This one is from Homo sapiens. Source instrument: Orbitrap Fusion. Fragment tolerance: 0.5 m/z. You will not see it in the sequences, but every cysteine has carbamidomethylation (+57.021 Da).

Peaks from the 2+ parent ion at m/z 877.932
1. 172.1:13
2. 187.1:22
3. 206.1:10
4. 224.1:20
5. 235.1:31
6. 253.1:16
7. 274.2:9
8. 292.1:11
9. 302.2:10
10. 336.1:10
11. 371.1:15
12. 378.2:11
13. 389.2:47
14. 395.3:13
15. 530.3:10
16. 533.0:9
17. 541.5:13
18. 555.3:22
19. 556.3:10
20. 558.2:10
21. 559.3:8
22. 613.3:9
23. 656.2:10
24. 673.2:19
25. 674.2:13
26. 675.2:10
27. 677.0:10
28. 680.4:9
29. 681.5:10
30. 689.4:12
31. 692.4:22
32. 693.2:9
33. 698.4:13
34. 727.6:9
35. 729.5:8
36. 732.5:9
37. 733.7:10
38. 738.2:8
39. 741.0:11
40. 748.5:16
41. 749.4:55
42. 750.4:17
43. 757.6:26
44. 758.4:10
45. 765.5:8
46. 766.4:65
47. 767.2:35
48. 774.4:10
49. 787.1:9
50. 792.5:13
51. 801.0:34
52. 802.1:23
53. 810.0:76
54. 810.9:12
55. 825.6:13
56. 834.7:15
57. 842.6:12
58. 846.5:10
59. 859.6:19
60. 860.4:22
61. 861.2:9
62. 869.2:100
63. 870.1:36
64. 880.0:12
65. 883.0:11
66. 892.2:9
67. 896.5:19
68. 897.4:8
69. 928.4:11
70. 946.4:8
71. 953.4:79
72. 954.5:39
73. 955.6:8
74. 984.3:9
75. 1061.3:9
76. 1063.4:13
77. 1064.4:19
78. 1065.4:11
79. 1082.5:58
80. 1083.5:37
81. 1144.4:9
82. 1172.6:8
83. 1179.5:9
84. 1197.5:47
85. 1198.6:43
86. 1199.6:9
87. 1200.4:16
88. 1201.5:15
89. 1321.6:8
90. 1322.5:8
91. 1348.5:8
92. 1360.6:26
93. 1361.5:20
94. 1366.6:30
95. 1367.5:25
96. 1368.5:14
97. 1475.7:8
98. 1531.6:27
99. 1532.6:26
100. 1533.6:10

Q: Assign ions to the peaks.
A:
y2 292.1
y3 389.2
y4 555.3
y5 692.4
y6 749.4
y7 896.5
y8 953.4
y9 1082.5
y10 1197.5
y11 1360.6
y12++ 738.2
y13 1531.6
y13++ 766.4
b2 224.1
b4 395.3
b5 558.2
b6 673.2
b10 1063.4
b11 1200.4
b12 1366.6
b14++ 801.0
y2-H2O 274.2
y3-H2O 371.1
y10-H2O 1179.5
b2-H2O 206.1
b4-NH3 378.2
b6-NH3 656.2
b12-H2O 1348.5
a3 253.1
a5 530.3
prec-H2O++ 869.2
y4 13C 556.3
y5 13C 693.2
y6 13C 750.4
y7 13C 897.4
y8 13C 954.5
y9 13C 1083.5
y10 13C 1198.6
b11 13C 1201.5
y11 13C 1361.5
b12 13C 1367.5
y13 13C 1532.6

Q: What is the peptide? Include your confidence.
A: SK(+8)GNYDEGFGHR(+10)PHK(+8)
Estimated confidence: high
Other possibilities: none found

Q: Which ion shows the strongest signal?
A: That's prec-H2O++ at m/z 869.2, in other words the whole peptide after loss of water.

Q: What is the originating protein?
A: LIM domain and actin-binding protein 1 (LIMA1, Q9UHB6), residues 448 to 462.

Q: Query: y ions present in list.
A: y2, y3, y4, y5, y6, y7, y8, y9, y10, y11, y12 and y13.

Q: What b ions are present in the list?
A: b2, b4, b5, b6, b10, b11, b12 and b14.